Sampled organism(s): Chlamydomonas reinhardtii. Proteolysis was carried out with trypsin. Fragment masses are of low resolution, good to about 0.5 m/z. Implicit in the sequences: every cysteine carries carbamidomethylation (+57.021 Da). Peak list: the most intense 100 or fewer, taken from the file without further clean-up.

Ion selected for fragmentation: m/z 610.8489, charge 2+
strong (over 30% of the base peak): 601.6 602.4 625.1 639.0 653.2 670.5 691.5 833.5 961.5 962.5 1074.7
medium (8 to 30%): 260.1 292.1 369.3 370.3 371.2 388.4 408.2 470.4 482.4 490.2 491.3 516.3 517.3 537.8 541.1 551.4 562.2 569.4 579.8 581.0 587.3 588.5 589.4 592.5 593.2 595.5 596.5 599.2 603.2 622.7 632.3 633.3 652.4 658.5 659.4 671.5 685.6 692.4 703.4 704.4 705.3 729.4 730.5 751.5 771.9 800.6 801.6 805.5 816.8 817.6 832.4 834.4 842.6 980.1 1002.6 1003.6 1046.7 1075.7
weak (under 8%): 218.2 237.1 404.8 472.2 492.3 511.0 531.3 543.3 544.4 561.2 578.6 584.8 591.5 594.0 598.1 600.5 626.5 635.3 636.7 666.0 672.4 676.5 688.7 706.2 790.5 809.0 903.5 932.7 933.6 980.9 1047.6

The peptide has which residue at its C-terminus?
The residue is lysine (K).

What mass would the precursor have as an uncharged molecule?
Neutral mass: 1219.683 Da; formula: (m/z − 1.00728) × 2.

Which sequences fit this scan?
RALEVTYQLK
ID confidence: secure

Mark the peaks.
260.1,y2
388.4,y3
470.4,b4
551.4,y4
569.4,b5
601.6,prec-H2O++
652.4,y5
670.5,b6
671.5,b6 iso1
751.5,y6
833.5,b7
834.4,b7 iso1
933.6,a8
961.5,b8
962.5,b8 iso1
1074.7,b9
1075.7,b9 iso1

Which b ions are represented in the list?
b4, b5, b6, b7, b8 and b9.